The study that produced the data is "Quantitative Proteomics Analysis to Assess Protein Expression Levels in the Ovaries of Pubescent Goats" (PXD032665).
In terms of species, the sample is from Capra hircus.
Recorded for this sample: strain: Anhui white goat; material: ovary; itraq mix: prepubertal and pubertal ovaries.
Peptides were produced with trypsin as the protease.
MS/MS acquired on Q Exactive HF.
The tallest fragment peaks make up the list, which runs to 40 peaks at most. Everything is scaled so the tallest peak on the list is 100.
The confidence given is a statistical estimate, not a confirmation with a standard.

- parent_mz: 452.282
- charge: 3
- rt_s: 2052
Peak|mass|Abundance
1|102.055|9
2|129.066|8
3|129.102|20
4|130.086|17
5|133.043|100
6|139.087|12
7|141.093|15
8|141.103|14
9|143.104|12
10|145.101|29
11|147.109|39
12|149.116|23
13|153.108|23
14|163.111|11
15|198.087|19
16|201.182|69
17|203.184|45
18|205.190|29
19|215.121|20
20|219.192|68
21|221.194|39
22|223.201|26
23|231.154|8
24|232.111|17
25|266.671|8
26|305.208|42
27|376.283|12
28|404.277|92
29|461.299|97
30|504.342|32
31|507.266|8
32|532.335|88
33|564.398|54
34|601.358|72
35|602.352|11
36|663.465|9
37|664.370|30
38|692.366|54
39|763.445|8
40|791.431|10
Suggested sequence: [iTRAQ8plex]-VGAC[Carbamidomethyl]VLK[iTRAQ8plex]
Estimated confidence: 99%
Modified residues: an iTRAQ 8-plex tag on the N-terminus, carbamidomethylation on C4 and an iTRAQ 8-plex tag on K7
Formula: C46[13C]14H107N15[15N]2O15S
Calculated mass: 1353.8264 Da
Intensity explained: 48%
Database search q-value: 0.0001
From protein: Peroxiredoxin like 2B (PRXL2B, A0A8C2SBY0)
Location: 9-15
Order taken from the database: L6-K7
Labelled peaks: y2 564.398; y3 663.465; b1 404.277; b2 461.299; b3 532.335; b4 692.366; b5 791.431; a1 376.283; a3 504.342; a4 664.370; immonium C(cam) 133.043; intact tag 305.208